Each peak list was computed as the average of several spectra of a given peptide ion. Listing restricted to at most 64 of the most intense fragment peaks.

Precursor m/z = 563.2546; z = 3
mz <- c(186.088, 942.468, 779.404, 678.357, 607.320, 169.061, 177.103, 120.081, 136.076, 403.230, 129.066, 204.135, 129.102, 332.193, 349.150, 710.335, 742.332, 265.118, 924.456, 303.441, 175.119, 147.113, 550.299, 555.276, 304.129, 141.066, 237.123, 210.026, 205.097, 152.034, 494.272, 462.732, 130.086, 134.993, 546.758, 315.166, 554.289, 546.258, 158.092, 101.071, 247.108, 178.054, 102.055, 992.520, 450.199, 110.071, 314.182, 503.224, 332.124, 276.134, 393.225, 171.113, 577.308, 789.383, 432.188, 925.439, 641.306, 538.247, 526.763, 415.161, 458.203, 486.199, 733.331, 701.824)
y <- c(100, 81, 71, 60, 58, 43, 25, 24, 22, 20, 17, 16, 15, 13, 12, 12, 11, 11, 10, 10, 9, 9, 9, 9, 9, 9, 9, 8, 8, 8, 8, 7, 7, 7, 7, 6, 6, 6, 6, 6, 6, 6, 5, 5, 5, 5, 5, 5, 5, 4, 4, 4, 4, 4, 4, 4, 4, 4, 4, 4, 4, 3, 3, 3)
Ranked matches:
#1 GFAQRDDEQM(ox)TAFR: 0.90
Formula: C70H106N22O25S
Bond coverage: 6 of 13
Order not shown by the fragments: G1-F2, Q4-Q9, A12-F13
Explained peaks:
y1 175.119
y3 393.225
y4 494.272
y5 641.306
y12^2 742.332
b2 205.097
b3 276.134
y1-NH3 158.092
y5-CH4SO 577.308
y12-CH4SO^2 710.335
y12-H2O^2 733.331
a2 177.103
Imm-Q 101.071
Imm-E 102.055
Imm-F 120.081

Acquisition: Source organism: Escherichia coli. Precursors were fragmented using HCD.